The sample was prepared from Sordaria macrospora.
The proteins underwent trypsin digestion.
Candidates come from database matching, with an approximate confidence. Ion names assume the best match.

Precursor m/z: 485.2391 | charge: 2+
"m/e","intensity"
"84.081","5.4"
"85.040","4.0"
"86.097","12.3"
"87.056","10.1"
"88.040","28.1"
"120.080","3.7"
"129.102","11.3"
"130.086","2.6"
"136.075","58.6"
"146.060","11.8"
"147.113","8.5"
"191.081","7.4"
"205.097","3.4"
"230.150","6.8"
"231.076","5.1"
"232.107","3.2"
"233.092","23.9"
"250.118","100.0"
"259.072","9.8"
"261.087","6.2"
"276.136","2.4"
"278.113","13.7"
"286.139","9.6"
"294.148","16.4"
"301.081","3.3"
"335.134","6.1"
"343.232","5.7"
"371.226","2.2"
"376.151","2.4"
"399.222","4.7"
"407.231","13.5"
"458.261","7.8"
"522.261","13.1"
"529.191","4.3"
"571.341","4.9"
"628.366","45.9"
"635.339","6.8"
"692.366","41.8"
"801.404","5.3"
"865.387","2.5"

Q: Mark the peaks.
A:
ion	m/z
y1	147.113
y2	294.148
y3	407.231
y4	522.261
y5	635.339
y6	692.366
b2	278.113
b3	335.134
y1-H2O	129.102
y1-NH3	130.086
y2-CH4SO	230.150
y2-H2O	276.136
y3-CH4SO	343.232
y4-CH4SO	458.261
y5-CH4SO	571.341
y6-CH4SO	628.366
b2-NH3	261.087
a1	87.056
a2	250.118
int GLD	286.139
int DLM[Oxidation]	376.151
int GLDL	399.222
immonium K-NH3	84.081
immonium L/I	86.097
immonium D	88.040
immonium Y	136.075

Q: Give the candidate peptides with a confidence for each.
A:
- NYGLDLM[Oxidation]K (0.99)

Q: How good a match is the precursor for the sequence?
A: Theoretical m/z = 485.2391, thus error = -0.1 ppm.